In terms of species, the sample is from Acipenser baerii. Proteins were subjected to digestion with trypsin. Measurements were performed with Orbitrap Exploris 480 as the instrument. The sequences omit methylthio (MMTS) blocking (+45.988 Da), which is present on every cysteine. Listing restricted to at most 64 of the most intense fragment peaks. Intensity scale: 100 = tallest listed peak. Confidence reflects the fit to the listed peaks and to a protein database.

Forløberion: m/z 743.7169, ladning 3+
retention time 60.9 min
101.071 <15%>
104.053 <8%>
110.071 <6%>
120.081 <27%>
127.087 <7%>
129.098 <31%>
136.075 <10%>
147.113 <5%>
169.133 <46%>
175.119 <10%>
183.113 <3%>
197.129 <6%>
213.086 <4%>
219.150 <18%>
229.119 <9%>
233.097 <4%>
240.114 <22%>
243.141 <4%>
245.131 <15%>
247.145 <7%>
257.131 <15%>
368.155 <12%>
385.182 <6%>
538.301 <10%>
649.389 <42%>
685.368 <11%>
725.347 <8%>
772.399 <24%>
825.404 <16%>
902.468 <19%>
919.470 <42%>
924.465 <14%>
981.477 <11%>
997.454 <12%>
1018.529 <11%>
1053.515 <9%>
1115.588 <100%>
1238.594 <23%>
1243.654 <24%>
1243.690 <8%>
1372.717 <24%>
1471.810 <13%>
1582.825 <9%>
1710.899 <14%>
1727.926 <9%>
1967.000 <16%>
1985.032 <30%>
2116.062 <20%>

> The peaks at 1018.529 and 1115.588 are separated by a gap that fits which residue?
Taking the difference yields 97.059, in agreement with proline (P), residue mass 97.053.

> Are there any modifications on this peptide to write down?
No, none.

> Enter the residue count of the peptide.
18 residues.

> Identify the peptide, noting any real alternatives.
LMEQQQVEKPVFSFYLSR
Estimated confidence: 99%

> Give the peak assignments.
101.071: immonium Q, 104.053: immonium M, 120.081: immonium F, 136.075: immonium Y, 169.133: int(PV-CO), 175.119: y1, 197.129: int(PV), 219.150: int(VF-CO), 229.119: int(VE), 245.131: b2, 247.145: int(VF), 385.182: int(QQQ), 538.301: y4, 685.368: y5, 772.399: y6, 919.470: y7, 1018.529: y8, 1115.588: y9, 1243.690: y10, 1372.717: y11, 1471.810: y12, 1582.825: y13-NH3, 1710.899: y14-NH3, 1727.926: y14, 1967.000: y16-H2O, 1985.032: y16, 2116.062: y17

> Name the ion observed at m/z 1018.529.
It is y8 at m/z 1018.529: the last 8 residues (VFSFYLSR), charge 1+.

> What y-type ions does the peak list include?
y1, y4, y5, y6, y7, y8, y9, y10, y11, y12, y14, y16 and y17.

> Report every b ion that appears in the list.
b2.